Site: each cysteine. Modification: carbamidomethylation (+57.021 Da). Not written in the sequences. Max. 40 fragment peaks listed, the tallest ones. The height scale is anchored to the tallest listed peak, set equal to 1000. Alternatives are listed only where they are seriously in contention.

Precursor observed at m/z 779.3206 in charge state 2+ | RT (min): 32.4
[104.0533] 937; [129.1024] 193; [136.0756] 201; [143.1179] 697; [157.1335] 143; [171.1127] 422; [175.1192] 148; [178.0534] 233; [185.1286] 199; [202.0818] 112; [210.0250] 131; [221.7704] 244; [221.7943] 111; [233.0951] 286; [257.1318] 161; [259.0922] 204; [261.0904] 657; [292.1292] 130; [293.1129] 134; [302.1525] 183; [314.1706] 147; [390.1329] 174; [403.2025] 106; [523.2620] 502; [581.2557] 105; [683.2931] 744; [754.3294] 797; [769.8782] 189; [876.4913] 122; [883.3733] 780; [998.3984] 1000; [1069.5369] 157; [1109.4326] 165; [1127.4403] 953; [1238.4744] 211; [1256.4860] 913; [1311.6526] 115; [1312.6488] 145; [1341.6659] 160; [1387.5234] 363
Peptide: GIMEEDEACGRQY
Confidence: 99%
Could also be: none found
Modified residues: only the fixed ones; Elemental formula: C62H96N18O25S2; Calculated mass: 1556.6235 Da; Intensity explained: 78%; Source protein: Junction plakoglobin (JUP, P14923); Measured neutral mass: 1556.627 Da; Cleavage: one end was not made by the enzyme
Labelled peaks: 523.2620 y4, 683.2931 y5, 754.3294 y6, 883.3733 y7, 998.3984 y8, 1127.4403 y9, 1256.4860 y10, 1387.5234 y11, 171.1127 b2, 302.1525 b3, 292.1292 y2-H2O, 293.1129 y2-NH3, 1109.4326 y9-H2O, 1238.4744 y10-H2O, 143.1179 a2, 233.0951 int(ME-CO), 259.0922 int(EE), 261.0904 int(ME), 390.1329 int(MEE), 104.0533 immonium M, 136.0756 immonium Y

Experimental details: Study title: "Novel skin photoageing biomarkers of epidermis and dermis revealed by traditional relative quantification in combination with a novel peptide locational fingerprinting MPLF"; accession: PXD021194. organism=Homo sapiens. Conditions of this sample: material: skin epidermis. The proteins underwent trypsin digestion. Tandem mass spectra were obtained on Q Exactive by means of HCD fragmentation.